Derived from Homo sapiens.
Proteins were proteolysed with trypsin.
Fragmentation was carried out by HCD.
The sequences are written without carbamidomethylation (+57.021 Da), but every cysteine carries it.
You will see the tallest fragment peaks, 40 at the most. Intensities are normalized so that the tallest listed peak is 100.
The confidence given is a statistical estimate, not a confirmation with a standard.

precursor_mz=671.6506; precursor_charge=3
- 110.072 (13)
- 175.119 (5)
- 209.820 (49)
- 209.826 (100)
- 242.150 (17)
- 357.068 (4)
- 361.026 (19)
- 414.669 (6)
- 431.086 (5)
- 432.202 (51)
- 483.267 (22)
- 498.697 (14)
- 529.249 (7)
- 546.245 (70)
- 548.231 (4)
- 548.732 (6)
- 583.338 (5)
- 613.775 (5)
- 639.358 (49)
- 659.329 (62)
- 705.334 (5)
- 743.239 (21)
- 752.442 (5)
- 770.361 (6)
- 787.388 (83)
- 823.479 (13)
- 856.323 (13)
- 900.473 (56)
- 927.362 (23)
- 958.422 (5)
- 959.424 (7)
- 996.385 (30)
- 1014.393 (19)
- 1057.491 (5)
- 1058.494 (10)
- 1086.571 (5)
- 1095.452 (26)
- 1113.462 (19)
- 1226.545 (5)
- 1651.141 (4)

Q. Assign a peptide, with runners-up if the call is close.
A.
  SDHGGCELASVLQLNPCR - 99%

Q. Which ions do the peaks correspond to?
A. immonium H at 110.072 | y1 at 175.119 | internal-LQ at 242.150 | y3 at 432.202 | b10-H2O++ at 498.697 | y4 at 546.245 | b11-H2O++ at 548.231 | b11-H2O++ M+1 at 548.732 | b12++ at 613.775 | y5 at 659.329 | b7 at 743.239 | y6-NH3 at 770.361 | y6 at 787.388 | b8 at 856.323 | y7 at 900.473 | b9 at 927.362 | b10-H2O at 996.385 | b10 at 1014.393 | y9 at 1086.571 | b11-H2O at 1095.452 | b11 at 1113.462 | b12 at 1226.545

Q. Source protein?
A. DNA endonuclease RBBP8 (RBBP8, Q99708), residues 618 to 635.